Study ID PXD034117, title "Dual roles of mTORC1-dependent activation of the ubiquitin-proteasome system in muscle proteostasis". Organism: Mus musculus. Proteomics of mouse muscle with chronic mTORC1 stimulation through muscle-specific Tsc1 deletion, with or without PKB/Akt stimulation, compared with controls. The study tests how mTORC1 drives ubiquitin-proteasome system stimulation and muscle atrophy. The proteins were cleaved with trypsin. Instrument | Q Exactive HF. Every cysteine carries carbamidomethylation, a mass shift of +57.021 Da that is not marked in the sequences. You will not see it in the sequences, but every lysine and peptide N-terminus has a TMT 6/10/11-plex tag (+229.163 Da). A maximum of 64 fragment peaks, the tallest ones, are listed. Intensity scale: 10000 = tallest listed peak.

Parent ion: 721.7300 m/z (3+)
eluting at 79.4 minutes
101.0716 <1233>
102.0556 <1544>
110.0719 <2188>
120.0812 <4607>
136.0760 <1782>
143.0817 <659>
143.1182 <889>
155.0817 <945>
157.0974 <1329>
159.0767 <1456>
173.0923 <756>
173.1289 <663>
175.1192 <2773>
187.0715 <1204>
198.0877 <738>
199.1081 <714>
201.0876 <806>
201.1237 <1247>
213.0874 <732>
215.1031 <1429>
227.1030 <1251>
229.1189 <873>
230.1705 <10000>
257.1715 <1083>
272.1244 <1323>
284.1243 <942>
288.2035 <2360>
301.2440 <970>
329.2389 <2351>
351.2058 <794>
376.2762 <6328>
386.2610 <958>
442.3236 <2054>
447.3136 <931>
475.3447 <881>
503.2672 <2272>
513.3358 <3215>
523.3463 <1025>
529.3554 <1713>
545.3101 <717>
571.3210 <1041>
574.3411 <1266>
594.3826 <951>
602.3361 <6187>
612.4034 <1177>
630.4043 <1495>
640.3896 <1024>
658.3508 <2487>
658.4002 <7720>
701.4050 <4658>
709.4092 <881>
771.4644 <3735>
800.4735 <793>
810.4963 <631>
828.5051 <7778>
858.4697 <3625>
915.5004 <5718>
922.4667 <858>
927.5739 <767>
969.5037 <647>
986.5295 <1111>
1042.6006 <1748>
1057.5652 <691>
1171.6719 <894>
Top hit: VLSELGVDAQSLSAM(+15.99)EIR [fairly high]
Mods: oxidation on M15
Molecular formula: C89[13C]4H160N23[15N]O32S
Calculated mass: 2162.1456 Da
Intensity explained: 45%
Protein's organism: Mus musculus
Residues whose order the peaks leave open: L5-G6, A9-Q10, S11-E16
Peaks accounted for: y1 = 175.1192, y2 = 288.2035, y8 = 922.4667, b1 = 329.2389, b2 = 442.3236, b3 = 529.3554, b4 = 658.4002, b6 = 828.5051, b7 = 927.5739, b8 = 1042.6006, y5-CH4SO = 571.3210, y6-CH4SO = 658.3508, y8-CH4SO = 858.4697, y9-CH4SO = 986.5295, y10-CH4SO = 1057.5652, b4-H2O = 640.3896, b6-H2O = 810.4963, a1 = 301.2440, a4 = 630.4043, GVD internal = 272.1244, imm. Q = 101.0716, imm. E = 102.0556, tag ion = 230.1705